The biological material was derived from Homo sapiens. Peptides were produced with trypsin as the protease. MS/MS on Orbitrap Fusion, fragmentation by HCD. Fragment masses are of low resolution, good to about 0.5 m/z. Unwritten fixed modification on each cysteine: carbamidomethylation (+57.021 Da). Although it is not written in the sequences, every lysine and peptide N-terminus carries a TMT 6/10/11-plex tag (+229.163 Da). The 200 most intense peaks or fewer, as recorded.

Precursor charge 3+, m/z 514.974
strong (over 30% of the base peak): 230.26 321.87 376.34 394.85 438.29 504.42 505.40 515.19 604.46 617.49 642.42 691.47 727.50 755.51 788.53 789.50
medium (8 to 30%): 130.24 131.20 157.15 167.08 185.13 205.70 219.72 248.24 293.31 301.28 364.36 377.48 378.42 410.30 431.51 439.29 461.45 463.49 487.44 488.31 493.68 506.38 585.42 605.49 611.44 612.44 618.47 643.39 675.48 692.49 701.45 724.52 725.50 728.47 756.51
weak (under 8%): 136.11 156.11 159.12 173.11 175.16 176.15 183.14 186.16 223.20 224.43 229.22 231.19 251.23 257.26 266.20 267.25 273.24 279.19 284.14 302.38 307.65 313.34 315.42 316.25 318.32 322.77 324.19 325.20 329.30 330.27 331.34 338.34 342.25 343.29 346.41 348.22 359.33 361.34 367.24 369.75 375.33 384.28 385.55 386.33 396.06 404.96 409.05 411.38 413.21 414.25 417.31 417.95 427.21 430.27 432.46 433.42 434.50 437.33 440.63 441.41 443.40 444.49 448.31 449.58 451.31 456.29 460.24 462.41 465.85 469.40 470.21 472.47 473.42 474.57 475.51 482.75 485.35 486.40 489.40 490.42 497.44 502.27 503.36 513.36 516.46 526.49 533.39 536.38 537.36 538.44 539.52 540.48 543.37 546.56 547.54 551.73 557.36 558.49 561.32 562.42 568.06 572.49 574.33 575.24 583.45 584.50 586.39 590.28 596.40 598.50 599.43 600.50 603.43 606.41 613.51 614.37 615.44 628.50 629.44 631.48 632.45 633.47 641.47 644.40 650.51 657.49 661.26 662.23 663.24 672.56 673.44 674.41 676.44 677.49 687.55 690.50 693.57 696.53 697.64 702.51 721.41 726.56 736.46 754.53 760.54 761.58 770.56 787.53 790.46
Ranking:
#1 AHFGLPSVEK 0.99
PTMs: only the fixed ones; Chemical formula: C66[13C]8H117N15[15N]2O18; Matched intensity: 46%; Bond coverage: 9 of 9; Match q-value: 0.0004; From protein: AP-1 complex subunit mu-2 (AP1M2, Q9Y6Q5); Position in protein: 358-367; Organism: Homo sapiens; Order not fixed by the main ion series: none
What each peak is: 219.72 is b2++; 293.31 is b3++; 301.28 is b1; 321.87 is b4++; 376.34 is y1; 377.48 is y1 M+1; 378.42 is b5++; 394.85 is y5++; 410.30 is a2; 438.29 is b2; 439.29 is b2 M+1; 461.45 is b7-H2O++; 505.40 is y2; 506.38 is y2 M+1; 585.42 is b3; 604.46 is y3; 605.49 is y3 M+1; 642.42 is b4; 643.39 is b4 M+1; 691.47 is y4; 692.49 is y4 M+1; 755.51 is b5; 756.51 is b5 M+1; 788.53 is y5; 789.50 is y5 M+1